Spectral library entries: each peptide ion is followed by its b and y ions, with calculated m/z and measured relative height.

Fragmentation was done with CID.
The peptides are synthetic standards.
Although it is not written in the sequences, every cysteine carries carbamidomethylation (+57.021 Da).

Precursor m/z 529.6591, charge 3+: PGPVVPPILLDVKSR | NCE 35
155.081(2) "b2"; 175.119(1) "y1"; 195.627(1) "y3^2"; 245.161(5) "y4^2"; 252.134(2) "b3"; 262.151(3) "y2"
302.674(1) "y5^2"; 351.203(11) "b4"; 359.216(5) "y6^2"; 390.246(4) "y3"; 450.271(28) "b5"; 489.314(5) "y4"
520.827(5) "y9^2"; 547.324(3) "b6"; 569.353(100) "y10^2"; 604.341(12) "y5"; 618.887(38) "y11^2"; 644.377(1) "b7"
663.413(1) "b13^2"; 668.422(5) "y12^2"; 706.929(1) "b14^2"; 716.948(19) "y13^2"; 717.425(38) "y6"; 745.459(37) "y14^2"
757.461(6) "b8"; 830.509(5) "y7"; 870.545(4) "b9"; 943.594(1) "y8"; 983.629(1) "b10"; 1040.646(4) "y9"
1098.656(1) "b11"; 1137.699(8) "y10"; 1197.724(1) "b12"; 1236.767(1) "y11"; 1335.836(1) "y12"

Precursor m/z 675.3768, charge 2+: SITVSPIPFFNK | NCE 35
201.123(5) "b2"; 261.156(4) "y2"; 302.171(10) "b3"; 383.218(29) "y6^2"; 401.239(10) "b4"; 408.224(6) "y3"
431.745(1) "y7^2"; 475.261(9) "y8^2"; 488.271(24) "b5"; 524.795(1) "y9^2"; 555.293(1) "y4"; 575.319(42) "y10^2"
585.324(2) "b6"; 631.861(1) "y11^2"; 652.345(82) "y5"; 698.408(26) "b7"; 765.429(2) "y6"; 795.461(1) "b8"
862.482(89) "y7"; 942.529(5) "b9"; 949.514(100) "y8"; 1048.583(17) "y9"; 1089.598(7) "b10"; 1149.630(21) "y10"
1203.641(3) "b11"

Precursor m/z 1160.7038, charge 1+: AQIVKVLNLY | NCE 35
409.208(1) "y3"; 412.255(10) "b4"; 522.292(1) "y4"; 540.350(7) "b5"; 621.361(12) "y5"; 639.419(42) "b6"
749.456(16) "y6"; 752.503(39) "b7"; 848.524(10) "y7"; 866.546(24) "b8"; 961.608(9) "y8"; 979.630(100) "b9"
1089.667(1) "y9"

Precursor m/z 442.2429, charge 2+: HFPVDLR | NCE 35
175.119(2) "y1"; 241.132(1) "b4^2"; 285.135(67) "b2"; 288.203(100) "y2"; 300.179(1) "y5^2"; 355.187(1) "b6^2"
373.713(4) "y6^2"; 382.187(1) "b3"; 403.230(1) "y3"; 481.256(1) "b4"; 502.298(1) "y4"; 596.283(75) "b5"
599.351(85) "y5"; 709.367(1) "b6"; 746.420(10) "y6"

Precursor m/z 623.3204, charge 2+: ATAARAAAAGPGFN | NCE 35
244.129(1) "b3"; 280.129(3) "y2"; 315.166(1) "b4"; 337.151(1) "y3"; 434.203(36) "y4"; 455.249(1) "b11^2"
466.241(1) "y10^2"; 471.267(8) "b5"; 483.759(9) "b12^2"; 491.225(77) "y5"; 537.278(4) "y12^2"; 542.305(5) "b6"
557.294(93) "b13^2"; 562.262(45) "y6"; 587.802(1) "y13^2"; 613.342(24) "b7"; 633.299(23) "y7"; 684.379(57) "b8"
704.336(3) "y8"; 755.416(100) "b9"; 775.373(6) "y9"; 812.437(45) "b10"; 909.490(1) "b11"; 931.474(3) "y10"
966.512(9) "b12"; 1002.512(2) "y11"; 1073.549(1) "y12"; 1113.580(4) "b13"